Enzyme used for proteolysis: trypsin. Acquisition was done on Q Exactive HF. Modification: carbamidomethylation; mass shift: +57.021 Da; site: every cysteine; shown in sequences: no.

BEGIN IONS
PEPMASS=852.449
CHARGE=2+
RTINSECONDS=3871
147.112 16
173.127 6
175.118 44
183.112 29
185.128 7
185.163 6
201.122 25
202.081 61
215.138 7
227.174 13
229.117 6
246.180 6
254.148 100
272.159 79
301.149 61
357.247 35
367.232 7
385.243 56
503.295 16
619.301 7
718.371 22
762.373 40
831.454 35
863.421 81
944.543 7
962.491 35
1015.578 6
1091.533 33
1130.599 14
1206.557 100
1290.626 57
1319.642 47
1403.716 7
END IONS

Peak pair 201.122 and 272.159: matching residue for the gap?
Observed 71.037, residue mass 71.037, matched to alanine (A).

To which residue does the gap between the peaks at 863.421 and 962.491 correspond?
Delta = 99.070; match: valine (V) (residue mass 99.068).

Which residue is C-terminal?
Lysine [K].

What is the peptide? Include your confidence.
LSALLDEVTGSDAWVK
ID confidence: 0.99

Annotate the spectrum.
y(1) = 147.11 | y(2) = 246.18 | y(4) = 503.30 | y(7) = 762.37 | y(8) = 863.42 | y(9) = 962.49 | y(10) = 1091.53 | y(11) = 1206.56 | y(12) = 1319.64 | b(2) = 201.12 | b(3) = 272.16 | b(4) = 385.24 | b(2)-H2O = 183.11 | b(3)-H2O = 254.15 | b(4)-H2O = 367.23 | a(2) = 173.13 | a(4) = 357.25 | internal AL = 185.13 | internal LL = 227.17 | internal LD = 229.12

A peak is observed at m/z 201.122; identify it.
What appears at m/z 201.122 is b(2), namely the first 2 residues (LS), charge 1+.

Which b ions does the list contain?
b2, b3 and b4.